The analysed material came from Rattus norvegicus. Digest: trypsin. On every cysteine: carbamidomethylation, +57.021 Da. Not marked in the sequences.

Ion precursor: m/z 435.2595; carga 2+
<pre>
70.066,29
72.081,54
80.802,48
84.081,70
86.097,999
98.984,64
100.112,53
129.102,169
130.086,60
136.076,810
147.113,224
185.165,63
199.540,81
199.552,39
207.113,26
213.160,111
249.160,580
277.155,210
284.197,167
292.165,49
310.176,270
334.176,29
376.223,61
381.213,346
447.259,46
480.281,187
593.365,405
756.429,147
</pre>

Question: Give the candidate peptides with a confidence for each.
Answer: LYLVAYK, very strong

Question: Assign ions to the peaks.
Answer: 147.113 is y1 | 310.176 is y2 | 381.213 is y3 | 480.281 is y4 | 593.365 is y5 | 756.429 is y6 | 277.155 is b2 | 129.102 is y1-H2O | 130.086 is y1-NH3 | 292.165 is y2-H2O | 249.160 is a2 | 185.165 is internal LV-CO | 213.160 is internal LV | 284.197 is internal LVA | 334.176 is internal VAY | 376.223 is internal YLV | 447.259 is internal YLVA | 72.081 is imm(V) | 84.081 is imm(K-NH3) | 86.097 is imm(L/I) | 136.076 is imm(Y)

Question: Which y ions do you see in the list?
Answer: y1, y2, y3, y4, y5 and y6.

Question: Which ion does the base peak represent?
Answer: The peak at m/z 86.097 comes from imm(L/I), that is, the immonium ion of leucine or isoleucine.

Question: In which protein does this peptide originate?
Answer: Major urinary protein (P02761), residues 86 to 92 (not unique: other genes encoding it, 11).